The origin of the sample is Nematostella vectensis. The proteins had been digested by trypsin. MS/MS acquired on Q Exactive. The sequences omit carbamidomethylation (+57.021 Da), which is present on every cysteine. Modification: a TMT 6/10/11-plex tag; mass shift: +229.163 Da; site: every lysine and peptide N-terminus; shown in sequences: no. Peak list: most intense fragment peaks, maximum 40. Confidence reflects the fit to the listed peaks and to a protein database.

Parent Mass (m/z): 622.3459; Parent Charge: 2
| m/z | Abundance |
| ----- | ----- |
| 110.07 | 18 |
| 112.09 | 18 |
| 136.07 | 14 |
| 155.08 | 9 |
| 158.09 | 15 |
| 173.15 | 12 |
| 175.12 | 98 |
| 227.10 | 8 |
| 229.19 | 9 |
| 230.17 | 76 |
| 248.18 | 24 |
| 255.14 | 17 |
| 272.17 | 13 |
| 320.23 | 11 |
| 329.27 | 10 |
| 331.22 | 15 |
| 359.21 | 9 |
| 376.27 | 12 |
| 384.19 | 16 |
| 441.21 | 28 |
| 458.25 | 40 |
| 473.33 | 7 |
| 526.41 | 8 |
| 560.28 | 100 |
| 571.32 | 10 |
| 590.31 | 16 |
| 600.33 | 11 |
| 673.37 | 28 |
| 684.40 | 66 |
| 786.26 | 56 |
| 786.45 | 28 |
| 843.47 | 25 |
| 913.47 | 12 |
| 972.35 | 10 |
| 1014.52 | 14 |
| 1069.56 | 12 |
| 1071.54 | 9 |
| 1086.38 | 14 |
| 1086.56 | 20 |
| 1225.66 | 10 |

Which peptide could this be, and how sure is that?
TNDILGPER, probability 99%

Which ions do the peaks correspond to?
y1	175.12
y5	571.32
y6	684.40
y8	913.47
b1	331.22
b3	560.28
b4	673.37
b5	786.45
b6	843.47
b8	1069.56
y1-17	158.09
y3-17	384.19
y4-17	441.21
int. GP	155.08
int. PE	227.10
Imm-R-17	112.09
whole tag	230.17

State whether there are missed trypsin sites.
The peptide contains none.

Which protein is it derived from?
Amidohydrolase 3 domain-containing protein (NEMVEDRAFT_v1g202708, A7RVE1), residues 423 to 431 (other genes whose proteins hold it: 3).